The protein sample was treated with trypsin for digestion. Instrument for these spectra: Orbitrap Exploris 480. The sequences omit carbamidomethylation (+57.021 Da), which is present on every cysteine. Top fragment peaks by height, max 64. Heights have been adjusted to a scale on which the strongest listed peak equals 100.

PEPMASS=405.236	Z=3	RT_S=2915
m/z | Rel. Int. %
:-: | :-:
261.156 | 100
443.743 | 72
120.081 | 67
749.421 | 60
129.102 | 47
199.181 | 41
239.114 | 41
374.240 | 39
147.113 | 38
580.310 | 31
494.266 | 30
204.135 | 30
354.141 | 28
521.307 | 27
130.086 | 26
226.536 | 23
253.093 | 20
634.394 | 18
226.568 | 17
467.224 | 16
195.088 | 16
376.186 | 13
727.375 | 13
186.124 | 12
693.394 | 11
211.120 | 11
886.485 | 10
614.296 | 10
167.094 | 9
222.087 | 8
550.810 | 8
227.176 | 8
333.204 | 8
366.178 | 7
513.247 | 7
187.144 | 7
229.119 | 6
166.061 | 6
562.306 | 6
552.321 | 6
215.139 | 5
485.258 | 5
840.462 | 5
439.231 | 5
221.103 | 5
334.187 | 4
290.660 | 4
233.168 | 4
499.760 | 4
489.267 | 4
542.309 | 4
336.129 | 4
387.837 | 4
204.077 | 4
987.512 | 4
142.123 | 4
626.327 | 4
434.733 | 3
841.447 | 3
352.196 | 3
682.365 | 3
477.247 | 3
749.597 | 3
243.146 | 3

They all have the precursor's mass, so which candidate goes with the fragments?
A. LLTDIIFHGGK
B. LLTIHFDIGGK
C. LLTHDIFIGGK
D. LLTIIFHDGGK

LLTHDIFIGGK, candidate C. The matched b and y ions number 9 for A, 12 for B, 16 for C and 11 for D.

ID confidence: 0.99
Fragment ions: y1 (147.113), y2 (204.135), y3 (261.156), y4 (374.240), y5 (521.307), y6 (634.394), y7 (749.421), y8 (886.485), y8++ (443.743), y9++ (494.266), y10++ (550.810), b2 (227.176), b5 (580.310), b5++ (290.660), b6 (693.394), b7 (840.462), y1-H2O (129.102), y1-NH3 (130.086), y2-H2O (186.124), y3-H2O (243.146), y8-H2O++ (434.733), y9-H2O++ (485.258), a2 (199.181), int(LT-CO) (187.144), int(TH-CO) (211.120), int(LT) (215.139), int(TH-H2O) (221.103), int(DI) (229.119), int(TH) (239.114), int(HD) (253.093), int(LTH-H2O) (334.187), int(THD-H2O) (336.129), int(LTH) (352.196), int(THD) (354.141), int(HDI) (366.178), int(DIF) (376.186), int(LTHD) (467.224), int(HDIF) (513.247), F immonium (120.081)